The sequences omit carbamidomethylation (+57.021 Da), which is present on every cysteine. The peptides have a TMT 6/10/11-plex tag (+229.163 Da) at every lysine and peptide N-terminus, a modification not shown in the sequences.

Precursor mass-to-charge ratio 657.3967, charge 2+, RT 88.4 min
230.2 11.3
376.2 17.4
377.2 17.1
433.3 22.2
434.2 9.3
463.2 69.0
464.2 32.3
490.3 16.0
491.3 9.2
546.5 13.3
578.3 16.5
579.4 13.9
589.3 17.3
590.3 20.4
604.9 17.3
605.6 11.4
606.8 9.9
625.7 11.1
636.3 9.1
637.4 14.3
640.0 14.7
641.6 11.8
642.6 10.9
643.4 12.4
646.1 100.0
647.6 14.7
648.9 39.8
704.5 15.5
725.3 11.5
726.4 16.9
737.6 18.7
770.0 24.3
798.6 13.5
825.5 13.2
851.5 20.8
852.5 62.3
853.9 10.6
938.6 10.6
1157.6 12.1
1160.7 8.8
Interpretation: FLVFN[+0.9840]SK (confident, 99%)
Mods: deamidation on N5; Elemental formula: C58[13C]8H102N10[15N]2O15; Precursor error: -0.6 ppm; Intensity explained: 25%; Bond coverage: 6 of 6; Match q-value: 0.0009
Annotated peaks:
230.2 11.3 ?
376.2 17.4 y1
377.2 17.1 b1
433.3 22.2 ?
434.2 9.3 ?
463.2 69.0 y2
464.2 32.3 ?
490.3 16.0 b2
491.3 9.2 ?
546.5 13.3 ?
578.3 16.5 y3
579.4 13.9 ?
589.3 17.3 b3
590.3 20.4 ?
604.9 17.3 ?
605.6 11.4 ?
606.8 9.9 ?
625.7 11.1 ?
636.3 9.1 ?
637.4 14.3 ?
640.0 14.7 ?
641.6 11.8 ?
642.6 10.9 ?
643.4 12.4 ?
646.1 100.0 ?
647.6 14.7 ?
648.9 39.8 ?
704.5 15.5 ?
725.3 11.5 y4
726.4 16.9 ?
737.6 18.7 ?
770.0 24.3 ?
798.6 13.5 ?
825.5 13.2 ?
851.5 20.8 b5
852.5 62.3 ?
853.9 10.6 ?
938.6 10.6 b6
1157.6 12.1 ?
1160.7 8.8 ?

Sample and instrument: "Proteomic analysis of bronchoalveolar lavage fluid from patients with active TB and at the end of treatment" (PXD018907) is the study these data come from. The biological source of the sample is Homo sapiens. Experimental condition: material: bronchoalveolar lavage fluid supernatant; mixed groups: active TB pretreatment and end of treatment in one TMT set; extract: albumin and IgG depleted, C18 StageTip fractionated peptides; fraction: fraction 8. Peptides were produced with trypsin as the protease. MS/MS on Orbitrap Fusion Lumos, fragmentation by CID. Fragment tolerance: 0.5 m/z.